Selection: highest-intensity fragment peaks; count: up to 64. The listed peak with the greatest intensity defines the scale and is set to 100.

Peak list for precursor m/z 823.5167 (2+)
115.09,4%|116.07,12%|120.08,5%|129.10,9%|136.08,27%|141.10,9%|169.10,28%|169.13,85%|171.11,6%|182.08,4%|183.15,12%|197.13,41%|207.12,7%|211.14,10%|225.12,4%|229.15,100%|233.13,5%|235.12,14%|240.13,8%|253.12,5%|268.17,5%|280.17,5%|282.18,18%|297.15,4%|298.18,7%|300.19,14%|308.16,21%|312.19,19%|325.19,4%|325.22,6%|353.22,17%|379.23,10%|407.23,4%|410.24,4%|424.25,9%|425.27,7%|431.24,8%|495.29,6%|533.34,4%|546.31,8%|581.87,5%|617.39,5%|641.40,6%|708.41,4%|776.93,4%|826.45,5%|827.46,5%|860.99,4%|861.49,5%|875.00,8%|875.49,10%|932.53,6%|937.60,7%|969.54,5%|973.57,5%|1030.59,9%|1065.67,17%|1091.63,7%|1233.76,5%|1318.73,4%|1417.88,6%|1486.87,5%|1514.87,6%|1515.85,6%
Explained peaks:
ion	m/z
y2+ +PL	229.15
y3+ +A	300.19
b3+ +TPI	312.19
b4+ +I	425.27
b9+	937.60
b11+ +GA	1065.67
b11++	533.34
b12++ +P	581.87
b13+ +A	1233.76
b13++	617.39
b15+ +IA	1417.88
y2-H2O+	211.14
y3-H2O+	282.18
a2+	171.11
internal-APA	240.13
internal-GAPA	297.15
internal-APAI	353.22
Peptide candidates:
  TPIIKTGIIGAPAIAPL: secure, 99%
Modifications: none; Mass error: +0.6 ppm; Matched intensity: 35%; Bonds covered: 8 of 16; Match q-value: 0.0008; Observed mass: 1645.019 Da; Order not shown by the fragments: T1-I3, K5-I9, G10-A11, P16-L17

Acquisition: The origin of the sample is Hermetia illucens. Whole larvae collected 24 h after injection were ground in liquid nitrogen and lysed in 8 M urea with protease inhibitor, sonicated and centrifuged; peptides were collected by ultrafiltration and analysed by EASY-nLC 1200 nanoLC-MS/MS on a Q Exactive HF-X. Sample conditions: material: whole larvae; time: fifth-instar larvae, 24 h after challenge; treatment: untreated control; extract: 8 M urea lysate, ultrafiltration filtrate (peptides). Take into account that no protease digestion was applied to these peptides. Run on Q Exactive HF-X, fragmented with HCD.